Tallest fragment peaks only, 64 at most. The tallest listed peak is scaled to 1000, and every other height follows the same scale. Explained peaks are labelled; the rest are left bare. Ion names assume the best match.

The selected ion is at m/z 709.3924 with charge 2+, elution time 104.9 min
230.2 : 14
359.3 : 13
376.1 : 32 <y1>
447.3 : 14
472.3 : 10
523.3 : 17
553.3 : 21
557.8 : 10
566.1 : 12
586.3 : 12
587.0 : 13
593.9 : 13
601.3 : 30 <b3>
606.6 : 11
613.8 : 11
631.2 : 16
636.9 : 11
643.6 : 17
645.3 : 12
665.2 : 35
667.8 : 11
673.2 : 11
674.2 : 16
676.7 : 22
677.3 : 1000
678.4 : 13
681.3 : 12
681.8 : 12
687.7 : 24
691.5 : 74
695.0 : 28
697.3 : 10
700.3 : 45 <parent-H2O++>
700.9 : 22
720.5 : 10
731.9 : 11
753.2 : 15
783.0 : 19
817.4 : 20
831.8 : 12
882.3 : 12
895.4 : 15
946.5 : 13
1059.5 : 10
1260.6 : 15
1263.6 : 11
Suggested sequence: [+229.1629]-ELEFM[+15.9949]FK[+229.1629]
How sure: 90%
Alternatives: none in contention
Modified residues: a TMT 6/10/11-plex tag on the N-terminus, oxidation on M5 and a TMT 6/10/11-plex tag on K7
Monoisotopic mass: 1416.7729 Da
Bond coverage: 2 of 6
Source protein: C-type lectin domain family 2 member L (Clec2l, P0C7M9)
Position in protein: 140-146
Observed mass: 1416.770 Da
Residues whose order the peaks leave open: E1-E3, F4-F6

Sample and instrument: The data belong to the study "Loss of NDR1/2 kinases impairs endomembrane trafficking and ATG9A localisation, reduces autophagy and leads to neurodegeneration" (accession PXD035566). The material is from Mus musculus. The protease used was trypsin. How were the spectra acquired? On Orbitrap Eclipse, using CID. MS2 resolution: low (0.5 m/z tolerance).